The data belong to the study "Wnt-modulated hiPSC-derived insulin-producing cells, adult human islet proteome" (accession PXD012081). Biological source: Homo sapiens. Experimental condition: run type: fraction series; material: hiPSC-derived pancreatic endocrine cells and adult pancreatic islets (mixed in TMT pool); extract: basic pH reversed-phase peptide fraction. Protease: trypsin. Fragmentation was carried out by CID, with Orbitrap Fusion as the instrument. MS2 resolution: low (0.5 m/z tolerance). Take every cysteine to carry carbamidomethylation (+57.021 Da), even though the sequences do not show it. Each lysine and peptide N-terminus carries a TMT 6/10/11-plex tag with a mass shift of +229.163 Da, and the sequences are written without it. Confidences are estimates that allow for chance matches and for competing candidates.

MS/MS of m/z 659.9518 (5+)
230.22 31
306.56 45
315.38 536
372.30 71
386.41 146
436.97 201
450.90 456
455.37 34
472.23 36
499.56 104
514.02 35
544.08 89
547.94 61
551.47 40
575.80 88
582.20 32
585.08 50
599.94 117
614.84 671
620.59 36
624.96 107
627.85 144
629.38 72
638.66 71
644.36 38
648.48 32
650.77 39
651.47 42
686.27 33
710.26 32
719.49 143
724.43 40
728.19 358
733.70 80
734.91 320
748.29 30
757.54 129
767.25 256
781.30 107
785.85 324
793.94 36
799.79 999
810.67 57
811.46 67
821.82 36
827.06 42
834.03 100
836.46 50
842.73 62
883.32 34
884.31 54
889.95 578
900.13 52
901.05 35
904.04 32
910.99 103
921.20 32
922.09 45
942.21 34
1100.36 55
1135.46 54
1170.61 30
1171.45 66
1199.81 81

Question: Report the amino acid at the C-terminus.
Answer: Arginine (R).

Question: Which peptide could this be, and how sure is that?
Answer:
1) QRQEEPPPGPQRPDQSAAAAGPGDPKR, probability 99%

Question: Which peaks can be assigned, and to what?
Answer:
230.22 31 ?
306.56 45 ?
315.38 536 y(3)++
372.30 71 ?
386.41 146 b(4)++
436.97 201 ?
450.90 456 b(5)++
455.37 34 ?
472.23 36 ?
499.56 104 b(6)++
514.02 35 ?
544.08 89 ?
547.94 61 b(7)++
551.47 40 ?
575.80 88 ?
582.20 32 ?
585.08 50 ?
599.94 117 ?
614.84 671 b(14)+++
620.59 36 ?
624.96 107 b(9)++
627.85 144 ?
629.38 72 y(3)
638.66 71 ?
644.36 38 ?
648.48 32 ?
650.77 39 ?
651.47 42 ?
686.27 33 ?
710.26 32 ?
719.49 143 ?
724.43 40 ?
728.19 358 y(13)++
733.70 80 ?
734.91 320 y(20)+++
748.29 30 ?
757.54 129 b(19)+++
767.25 256 y(21)+++
781.30 107 b(20)+++
785.85 324 y(14)++
793.94 36 ?
799.79 999 y(22)+++
810.67 57 ?
811.46 67 ?
821.82 36 ?
827.06 42 ?
834.03 100 y(15)++
836.46 50 ?
842.73 62 ?
883.32 34 ?
884.31 54 ?
889.95 578 b(24)+++
900.13 52 ?
901.05 35 ?
904.04 32 ?
910.99 103 ?
921.20 32 ?
922.09 45 ?
942.21 34 ?
1100.36 55 b(18)++
1135.46 54 ?
1170.61 30 ?
1171.45 66 ?
1199.81 81 b(21)++

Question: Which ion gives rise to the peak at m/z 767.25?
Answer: m/z 767.25 is y(21)+++: the last 21 residues (PPGPQRPDQSAAAAGPGDPKR), charge 3+.